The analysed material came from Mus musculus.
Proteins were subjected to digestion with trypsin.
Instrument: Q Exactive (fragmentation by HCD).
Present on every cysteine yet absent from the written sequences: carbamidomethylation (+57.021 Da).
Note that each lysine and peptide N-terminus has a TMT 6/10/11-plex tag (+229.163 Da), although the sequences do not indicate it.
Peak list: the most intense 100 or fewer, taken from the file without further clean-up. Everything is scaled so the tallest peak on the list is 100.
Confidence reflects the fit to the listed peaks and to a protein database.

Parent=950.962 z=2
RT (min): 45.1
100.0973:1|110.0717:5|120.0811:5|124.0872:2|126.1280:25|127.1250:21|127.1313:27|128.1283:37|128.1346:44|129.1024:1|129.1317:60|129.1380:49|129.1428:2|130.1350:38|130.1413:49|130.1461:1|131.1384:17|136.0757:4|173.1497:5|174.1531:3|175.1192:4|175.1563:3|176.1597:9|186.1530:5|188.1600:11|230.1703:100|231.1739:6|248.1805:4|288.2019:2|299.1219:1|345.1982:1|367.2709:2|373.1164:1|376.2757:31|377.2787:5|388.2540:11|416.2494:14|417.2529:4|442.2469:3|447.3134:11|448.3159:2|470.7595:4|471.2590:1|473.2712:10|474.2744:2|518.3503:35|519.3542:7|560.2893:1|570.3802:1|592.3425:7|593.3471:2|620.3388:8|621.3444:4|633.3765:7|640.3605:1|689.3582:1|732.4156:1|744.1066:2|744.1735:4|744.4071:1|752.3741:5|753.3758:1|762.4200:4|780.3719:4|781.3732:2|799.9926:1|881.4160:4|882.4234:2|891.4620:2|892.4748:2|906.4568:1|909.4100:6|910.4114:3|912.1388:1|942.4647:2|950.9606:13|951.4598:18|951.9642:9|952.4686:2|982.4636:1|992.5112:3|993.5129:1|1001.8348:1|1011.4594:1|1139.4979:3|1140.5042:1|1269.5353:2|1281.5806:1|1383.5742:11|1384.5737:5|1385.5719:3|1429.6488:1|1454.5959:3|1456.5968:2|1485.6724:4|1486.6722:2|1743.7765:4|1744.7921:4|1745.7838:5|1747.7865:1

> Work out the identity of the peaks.
230.1703 is whole tag, 129.1317 is reporter ion, 130.1413 is reporter ion, 129.1380 is reporter ion, 128.1346 is reporter ion, 130.1350 is reporter ion, 128.1283 is reporter ion, 518.3503 is y(3), 376.2757 is y(1), 127.1313 is reporter ion, 126.1280 is reporter ion, 127.1250 is reporter ion, 951.4598 is precursor^2 iso1, 131.1384 is reporter ion, 416.2494 is b(1), 950.9606 is precursor^2, 447.3134 is y(2), 388.2540 is a(1), 1383.5742 is b(9), 473.2712 is b(2), 951.9642 is precursor^2 iso2, 620.3388 is b(3), 592.3425 is a(3), 519.3542 is y(3) iso1, 633.3765 is y(4), 231.1739 is whole tag iso1, 909.4100 is b(5), 1384.5737 is b(9) iso1, 377.2787 is y(1) iso1, 752.3741 is a(4), 120.0811 is immonium F, 881.4160 is a(5), 762.4200 is y(5), 621.3444 is b(3) iso1, 1485.6724 is y(11), 780.3719 is b(4), 417.2529 is b(1) iso1, 1139.4979 is b(7), 910.4114 is b(5) iso1, 992.5112 is y(7), 1385.5719 is b(9) iso2, 952.4686 is precursor^2 iso3, 474.2744 is b(2) iso1, 781.3732 is b(4) iso1, 1486.6722 is y(11) iso1, 593.3471 is a(3) iso1, 448.3159 is y(2) iso1, 882.4234 is a(5) iso1, 891.4620 is y(6), 129.1428 is reporter ion, 744.4071 is y(5)-H2O, 993.5129 is y(7) iso1, 130.1461 is reporter ion, 753.3758 is a(4) iso1, 1140.5042 is b(7) iso1, 1281.5806 is y(9)

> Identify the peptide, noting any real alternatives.
1. WGFCETEEDAAK (0.99)

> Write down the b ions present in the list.
b1, b2, b3, b4, b5, b7 and b9.

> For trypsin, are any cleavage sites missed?
None.

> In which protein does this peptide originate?
Protein sel-1 homolog 1 (Sel1l, Q9Z2G6), residues 161 to 172.